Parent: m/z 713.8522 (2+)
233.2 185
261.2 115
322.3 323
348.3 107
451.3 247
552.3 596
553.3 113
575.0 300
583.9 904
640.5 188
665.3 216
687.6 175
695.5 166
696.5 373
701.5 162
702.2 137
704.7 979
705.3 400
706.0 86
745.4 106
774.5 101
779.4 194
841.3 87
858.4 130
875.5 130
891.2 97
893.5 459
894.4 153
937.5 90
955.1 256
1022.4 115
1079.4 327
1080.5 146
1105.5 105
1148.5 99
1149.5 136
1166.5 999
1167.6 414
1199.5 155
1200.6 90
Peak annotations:
233.2	a2
261.2	b2
322.3	y2
348.3	b3
451.3	y3
552.3	y4
553.3	y4 M+1
583.9	y10^2+
640.5	y11^2+
665.3	y5
704.7	prec-H2O^2+
745.4	b7-NH3
779.4	y6
858.4	b8-NH3
875.5	b8
893.5	y7
894.4	y7 M+1
1022.4	y8
1079.4	y9
1080.5	y9 M+1
1105.5	b10
1148.5	y10-H2O
1149.5	y10-NH3
1166.5	y10
1167.6	y10 M+1
Putative peptide: FLSGENNLTEFR
Reliability: 99%
Mods: none
Theoretical neutral mass: 1425.6888 Da
Observed mass: 1425.690 Da

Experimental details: Species in the dataset: Bathymodiolus thermophilus and Bathymodiolus azoricus. Sample details: material: gill tissue. The proteins underwent trypsin digestion. Fragment masses are of low resolution, good to about 0.5 m/z.